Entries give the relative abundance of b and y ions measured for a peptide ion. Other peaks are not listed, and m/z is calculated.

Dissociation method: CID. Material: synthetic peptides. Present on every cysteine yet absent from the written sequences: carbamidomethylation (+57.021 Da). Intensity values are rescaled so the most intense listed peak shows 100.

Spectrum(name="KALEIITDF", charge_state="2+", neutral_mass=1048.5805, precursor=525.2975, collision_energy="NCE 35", mzs=np.array([166.086, 200.139, 281.113, 313.223, 334.721, 382.161, 385.245, 442.266, 495.245, 555.350, 608.329, 668.434, 737.372, 769.482, 850.456, 884.509]), intensities=np.array([25, 3, 37, 6, 3, 55, 2, 36, 72, 87, 18, 100, 6, 48, 1, 65]), label=["y1", "b2", "y2", "b3", "b6^2", "y3", "b7^2", "b4", "y4", "b5", "y5", "b6", "y6", "b7", "y7", "b8"])

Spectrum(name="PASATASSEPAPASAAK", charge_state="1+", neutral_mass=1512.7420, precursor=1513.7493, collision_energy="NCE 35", mzs=np.array([544.309, 712.399, 802.358, 841.441, 899.411, 928.473, 970.448, 1015.505, 1086.543, 1138.537, 1187.590, 1225.570, 1258.627, 1296.607, 1367.644]), intensities=np.array([32, 100, 11, 11, 4, 13, 18, 28, 14, 6, 23, 6, 13, 17, 15]), label=["y6", "y8", "b9", "y9", "b10", "y10", "b11", "y11", "y12", "b13", "y13", "b14", "y14", "b15", "b16"])

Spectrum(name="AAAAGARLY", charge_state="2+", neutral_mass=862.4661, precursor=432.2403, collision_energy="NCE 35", mzs=np.array([143.081, 182.081, 214.119, 285.156, 295.165, 325.685, 341.703, 342.177, 361.203, 396.722, 413.214, 451.266, 522.303, 569.315, 579.325, 650.362, 682.399, 721.399, 792.436]), intensities=np.array([14, 31, 25, 39, 8, 3, 9, 16, 32, 7, 9, 11, 17, 12, 100, 32, 36, 35, 2]), label=["b2", "y1", "b3", "b4", "y2", "y6^2", "b8^2", "b5", "y7^2", "y8^2", "b6", "y3", "y4", "b7", "y5", "y6", "b8", "y7", "y8"])

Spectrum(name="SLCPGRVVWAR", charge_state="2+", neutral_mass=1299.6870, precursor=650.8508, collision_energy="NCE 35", mzs=np.array([201.123, 246.156, 361.154, 393.740, 432.235, 470.777, 515.228, 528.276, 531.304, 550.793, 563.795, 607.335, 630.372, 671.329, 770.398, 786.473, 843.495, 869.466, 940.548, 1055.546, 1100.578, 1126.583]), intensities=np.array([5, 10, 21, 5, 33, 82, 5, 5, 33, 46, 8, 15, 54, 18, 15, 5, 3, 59, 18, 41, 3, 100]), label=["b2", "y2", "b3", "y6^2", "y3", "y8^2", "b5", "b9^2", "y4", "y9^2", "b10^2", "y10^2", "y5", "b6", "b7", "y6", "y7", "b8", "y8", "b9", "y9", "b10"])

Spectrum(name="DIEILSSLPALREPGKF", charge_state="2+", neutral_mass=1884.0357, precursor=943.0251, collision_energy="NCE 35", mzs=np.array([358.161, 448.255, 471.245, 507.790, 577.298, 584.329, 651.364, 654.880, 671.361, 707.906, 733.399, 758.393, 764.448, 767.927, 796.438, 828.970, 846.483, 860.486, 871.477, 885.512, 917.520, 1014.573, 1039.567, 1127.657, 1214.689, 1301.721, 1308.752, 1414.805, 1437.795, 1591.869]), intensities=np.array([8, 6, 10, 2, 2, 8, 2, 2, 4, 4, 15, 3, 7, 2, 3, 6, 6, 6, 4, 16, 3, 100, 2, 13, 14, 25, 6, 9, 17, 1]), label=["b3", "y4", "b4", "y9^2", "y5", "b5", "y12^2", "b12^2", "b6", "y13^2", "y6", "b7", "y14^2", "b14^2", "b15^2", "y15^2", "y7", "b16^2", "b8", "y16^2", "y8", "y9", "b10", "y10", "y11", "y12", "b12", "y13", "b13", "b15"])

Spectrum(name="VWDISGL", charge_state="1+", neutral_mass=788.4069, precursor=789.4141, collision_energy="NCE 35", mzs=np.array([276.155, 286.155, 389.239, 401.182, 504.266, 514.266, 601.298, 658.320, 690.346]), intensities=np.array([6, 15, 11, 100, 23, 66, 67, 59, 3]), label=["y3", "b2", "y4", "b3", "y5", "b4", "b5", "b6", "y6"])

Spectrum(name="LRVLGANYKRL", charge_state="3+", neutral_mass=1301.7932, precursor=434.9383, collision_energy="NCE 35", mzs=np.array([132.102, 135.600, 185.134, 270.192, 288.203, 290.184, 305.705, 347.206, 362.727, 369.261, 382.724, 411.235, 416.298, 467.777, 482.345, 508.306, 517.311, 539.366, 579.361, 586.357, 595.362, 610.404, 693.404, 724.446]), intensities=np.array([3, 10, 21, 28, 100, 21, 7, 17, 10, 41, 14, 21, 76, 7, 14, 14, 21, 34, 45, 31, 59, 48, 10, 21]), label=["y1", "b2^2", "b3^2", "b2", "y2", "y4^2", "b6^2", "y5^2", "b7^2", "b3", "y6^2", "y7^2", "y3", "y8^2", "b4", "b9^2", "y9^2", "b5", "y4", "b10^2", "y10^2", "b6", "y5", "b7"])

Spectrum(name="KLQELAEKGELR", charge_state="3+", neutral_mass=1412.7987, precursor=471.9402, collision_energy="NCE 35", mzs=np.array([175.119, 242.186, 288.203, 301.685, 366.206, 370.245, 401.725, 417.246, 458.267, 474.267, 499.287, 522.788, 563.809, 586.817, 602.362, 612.372, 620.351, 643.359, 683.409, 731.405, 802.442, 812.451, 915.526, 1044.568]), intensities=np.array([4, 3, 45, 9, 2, 1, 4, 2, 16, 7, 6, 8, 13, 20, 11, 5, 1, 100, 6, 5, 3, 11, 2, 2]), label=["y1", "b2", "y2", "y5^2", "y6^2", "b3", "y7^2", "y3", "y8^2", "y4", "b4", "y9^2", "b10^2", "y10^2", "y5", "b5", "b11^2", "y11^2", "b6", "y6", "y7", "b7", "y8", "y9"])

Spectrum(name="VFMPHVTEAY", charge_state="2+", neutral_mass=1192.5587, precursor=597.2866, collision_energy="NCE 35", mzs=np.array([182.081, 247.144, 253.118, 378.185, 382.161, 471.231, 474.218, 475.237, 483.209, 506.750, 547.752, 582.277, 612.296, 711.365, 719.336, 812.412, 816.389, 941.455, 947.429, 1012.492, 1094.498]), intensities=np.array([17, 47, 15, 12, 2, 4, 12, 4, 14, 42, 12, 3, 4, 21, 6, 10, 87, 29, 100, 72, 6]), label=["y1", "b2", "y2", "b3", "y3", "b8^2", "y8^2", "b4", "y4", "b9^2", "y9^2", "y5", "b5", "b6", "y6", "b7", "y7", "b8", "y8", "b9", "y9"])